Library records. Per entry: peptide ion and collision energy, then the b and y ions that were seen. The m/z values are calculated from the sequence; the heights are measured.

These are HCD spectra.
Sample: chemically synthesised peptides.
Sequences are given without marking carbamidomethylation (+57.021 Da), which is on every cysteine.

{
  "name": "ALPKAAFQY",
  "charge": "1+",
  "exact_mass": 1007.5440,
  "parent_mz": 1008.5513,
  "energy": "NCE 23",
  "peaks": [[310.140, 10, "y2"], [410.276, 48, "b4"], [481.313, 209, "b5"], [552.350, 384, "b6"], [599.282, 23, "y5"], [699.419, 387, "b7"], [727.377, 18, "y6"], [824.430, 1000, "y7"], [827.477, 440, "b8"]]
}

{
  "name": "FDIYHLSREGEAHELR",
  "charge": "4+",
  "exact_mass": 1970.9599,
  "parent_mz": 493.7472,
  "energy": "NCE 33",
  "peaks": [[175.119, 154, "y1"], [252.133, 15, "y6+++"], [263.103, 274, "b2"], [277.656, 84, "y4++"], [288.203, 256, "y2"], [313.174, 93, "y5++"], [376.187, 34, "b3"], [395.199, 59, "y10+++"], [395.200, 59, "b6++"], [406.206, 48, "y7++"], [417.246, 112, "y3"], [432.893, 80, "y11+++"], [478.580, 1000, "y12+++"], [532.934, 624, "y13+++"], [548.778, 33, "y9++"], [554.305, 56, "y4"], [570.629, 317, "y14+++"], [592.294, 241, "y10++"], [608.971, 610, "y15+++"], [609.799, 27, "b10++"], [625.342, 75, "y5"], [648.836, 613, "y11++"], [674.320, 63, "b11++"], [709.839, 30, "b12++"], [717.366, 376, "y12++"], [798.898, 202, "y13++"]]
}

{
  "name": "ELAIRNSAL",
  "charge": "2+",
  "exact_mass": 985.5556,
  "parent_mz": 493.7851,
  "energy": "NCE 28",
  "peaks": [[132.102, 427, "y1"], [203.139, 112, "y2"], [243.134, 223, "b2"], [290.171, 8, "y3"], [314.171, 76, "b3"], [337.203, 3, "y6++"], [372.722, 19, "y7++"], [392.719, 27, "b7++"], [404.214, 3, "y4"], [427.255, 6, "b4"], [428.238, 10, "b8++"], [429.264, 6, "y8++"], [560.315, 366, "y5"], [583.356, 24, "b5"], [673.399, 315, "y6"], [697.399, 19, "b6"], [744.436, 1000, "y7"], [784.431, 83, "b7"], [855.468, 182, "b8"], [857.520, 33, "y8"]]
}

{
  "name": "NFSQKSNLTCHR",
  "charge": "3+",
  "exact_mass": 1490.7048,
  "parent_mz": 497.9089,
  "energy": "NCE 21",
  "peaks": [[175.119, 12, "y1"], [236.608, 3, "y3++"], [262.119, 135, "b2"], [287.132, 23, "y4++"], [312.178, 11, "y2"], [343.674, 16, "y5++"], [349.151, 10, "b3"], [400.695, 9, "y6++"], [403.693, 8, "b7++"], [444.211, 22, "y7++"], [460.235, 106, "b8++"], [472.209, 66, "y3"], [508.259, 45, "y8++"], [510.759, 11, "b9++"], [572.288, 79, "y9++"], [573.256, 96, "y4"], [615.804, 1000, "y10++"], [686.340, 22, "y5"], [689.338, 96, "y11++"], [692.336, 3, "b6"], [800.383, 9, "y6"], [806.379, 25, "b7"], [887.415, 15, "y7"], [919.463, 9, "b8"], [1015.510, 3, "y8"]]
}

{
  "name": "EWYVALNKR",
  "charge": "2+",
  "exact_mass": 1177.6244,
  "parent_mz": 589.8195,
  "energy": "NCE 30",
  "peaks": [[175.119, 109, "y1"], [301.193, 38, "y5++"], [303.214, 38, "y2"], [316.129, 373, "b2"], [350.727, 86, "y6++"], [417.257, 123, "y3"], [432.259, 252, "y7++"], [479.193, 158, "b3"], [525.298, 114, "y8++"], [530.341, 308, "y4"], [578.261, 21, "b4"], [601.378, 1000, "y5"], [649.298, 16, "b5"], [700.446, 686, "y6"], [863.510, 850, "y7"], [1049.589, 7, "y8"]]
}

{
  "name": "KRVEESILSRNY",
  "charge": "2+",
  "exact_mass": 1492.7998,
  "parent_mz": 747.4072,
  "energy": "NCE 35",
  "peaks": [[182.081, 664, "y1"], [285.203, 250, "b2"], [296.124, 329, "y2"], [513.314, 245, "b4"], [539.257, 255, "y4"], [599.849, 893, "b10++"], [642.357, 489, "b5"], [652.341, 243, "y5"], [656.870, 698, "b11++"], [683.360, 557, "y11++"], [729.389, 296, "b6"], [842.473, 610, "b7"], [852.457, 504, "y7"], [955.557, 402, "b8"], [981.500, 553, "y8"], [1110.543, 513, "y9"], [1209.611, 1000, "y10"]]
}

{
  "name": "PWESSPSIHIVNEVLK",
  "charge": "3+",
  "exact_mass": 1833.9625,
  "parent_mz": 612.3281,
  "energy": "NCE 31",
  "peaks": [[147.113, 1000, "y1"], [260.197, 366, "y2"], [284.139, 564, "b2"], [413.182, 198, "b3"], [476.285, 290, "y8++"], [511.241, 187, "b9++"], [602.351, 153, "y5"], [624.869, 362, "y11++"], [668.385, 144, "y12++"], [701.419, 461, "y6"], [711.901, 459, "y13++"], [738.859, 296, "b13++"], [776.422, 815, "y14++"], [814.503, 404, "y7"], [869.462, 506, "y15++"], [951.562, 325, "y8"]]
}

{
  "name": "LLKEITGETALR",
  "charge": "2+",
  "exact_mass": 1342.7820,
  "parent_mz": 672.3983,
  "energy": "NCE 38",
  "peaks": [[175.119, 256, "y1"], [227.175, 76, "b2"], [288.203, 23, "y2"], [355.270, 52, "b3"], [359.240, 48, "y3"], [460.288, 189, "y4"], [484.313, 323, "b4"], [559.314, 189, "y10++"], [589.330, 50, "y5"], [597.397, 57, "b5"], [615.856, 11, "y11++"], [646.352, 384, "y6"], [747.400, 913, "y7"], [860.484, 864, "y8"], [989.526, 1000, "y9"], [1117.621, 359, "y10"], [1230.705, 32, "y11"]]
}

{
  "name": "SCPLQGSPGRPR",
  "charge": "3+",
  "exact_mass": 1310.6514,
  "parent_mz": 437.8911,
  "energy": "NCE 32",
  "peaks": [[175.119, 30, "y1"], [248.070, 122, "b2"], [272.172, 45, "y2"], [291.677, 14, "y5++"], [335.193, 9, "y6++"], [363.704, 71, "y7++"], [427.733, 263, "y8++"], [484.275, 209, "y9++"], [532.802, 1000, "y10++"], [582.347, 54, "y5"], [612.817, 4, "y11++"], [669.379, 14, "y6"], [726.401, 60, "y7"], [854.459, 55, "y8"], [967.543, 14, "y9"]]
}

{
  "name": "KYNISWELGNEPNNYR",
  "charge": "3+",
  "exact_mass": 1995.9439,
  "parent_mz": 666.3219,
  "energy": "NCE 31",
  "peaks": [[136.074, 50, "imm Y"], [175.119, 80, "y1"], [292.166, 14, "b2"], [332.164, 210, "y5++"], [338.182, 59, "y2"], [396.706, 6, "b6++"], [406.208, 30, "b3"], [452.225, 50, "y3"], [461.227, 14, "b7++"], [482.218, 6, "y8++"], [519.293, 97, "b4"], [538.760, 6, "y9++"], [546.280, 6, "b9++"], [566.268, 106, "y4"], [603.301, 8, "b10++"], [606.325, 77, "b5"], [663.321, 1000, "y5"], [667.822, 30, "b11++"], [906.406, 102, "y7"], [921.446, 212, "b7"], [963.428, 221, "y8"], [1034.531, 41, "b8"], [1076.512, 58, "y9"], [1091.552, 38, "b9"], [1205.595, 28, "b10"], [1334.638, 14, "b11"]]
}

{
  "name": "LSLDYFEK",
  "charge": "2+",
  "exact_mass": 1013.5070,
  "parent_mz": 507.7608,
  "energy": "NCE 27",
  "peaks": [[147.113, 63, "y1"], [201.123, 653, "b2"], [276.155, 91, "y2"], [314.207, 8, "b3"], [407.703, 95, "y6++"], [423.224, 128, "y3"], [429.234, 32, "b4"], [451.219, 28, "y7++"], [586.287, 261, "y4"], [592.298, 4, "b5"], [701.314, 463, "y5"], [739.366, 2, "b6"], [814.398, 926, "y6"], [868.409, 2, "b7"], [901.430, 1000, "y7"]]
}

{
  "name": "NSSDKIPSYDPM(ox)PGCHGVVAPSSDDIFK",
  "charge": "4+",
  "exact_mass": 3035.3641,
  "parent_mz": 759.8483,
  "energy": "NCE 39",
  "peaks": [[147.113, 532, "y1"], [202.082, 496, "b2"], [294.181, 953, "y2"], [404.141, 328, "b4"], [407.265, 255, "y3"], [454.722, 222, "y8++"], [522.292, 275, "y4"], [532.236, 260, "b5"], [637.319, 60, "y5"], [645.320, 985, "b6"], [682.308, 48, "y19+++"], [724.351, 212, "y6"], [742.373, 60, "b7"], [811.383, 351, "y7"], [829.405, 115, "b8"], [843.401, 249, "y16++"], [908.436, 1000, "y8"], [965.445, 70, "y18++"], [979.473, 420, "y9"], [992.468, 100, "b9"], [1078.542, 266, "y10"], [1107.495, 103, "b10"], [1234.631, 141, "y12"], [1371.690, 73, "y13"]]
}

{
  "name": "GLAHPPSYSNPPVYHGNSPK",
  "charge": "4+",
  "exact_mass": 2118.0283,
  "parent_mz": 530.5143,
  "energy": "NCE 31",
  "peaks": [[147.113, 96, "y1"], [171.113, 53, "b2"], [244.166, 51, "y2"], [365.858, 108, "y10+++"], [379.209, 73, "b4"], [401.696, 18, "y7++"], [476.262, 23, "b5"], [499.756, 269, "y9++"], [502.262, 76, "y5"], [512.746, 25, "b10++"], [548.283, 1000, "y10++"], [580.950, 52, "y16+++"], [605.304, 71, "y11++"], [639.321, 63, "y6"], [648.820, 21, "y12++"], [660.346, 149, "b7"], [802.384, 68, "y7"], [823.410, 94, "b8"], [870.921, 71, "y16++"], [901.453, 26, "y8"], [910.442, 47, "b9"], [998.505, 90, "y9"], [1024.485, 36, "b10"]]
}

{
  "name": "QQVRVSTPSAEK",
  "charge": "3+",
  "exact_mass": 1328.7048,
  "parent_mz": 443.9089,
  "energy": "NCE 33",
  "peaks": [[147.113, 621, "y1"], [256.651, 9, "b4++"], [257.124, 43, "b2"], [266.142, 498, "y5++"], [276.155, 348, "y2"], [316.666, 19, "y6++"], [347.193, 230, "y3"], [349.701, 25, "b6++"], [400.225, 21, "b7++"], [434.225, 464, "y4"], [487.767, 190, "y9++"], [512.294, 10, "b4"], [531.277, 1000, "y5"], [537.301, 361, "y10++"], [592.307, 88, "b11++"], [601.330, 136, "y11++"], [632.325, 138, "y6"], [698.394, 27, "b6"], [719.357, 62, "y7"], [799.442, 53, "b7"], [818.425, 30, "y8"], [983.527, 13, "b9"]]
}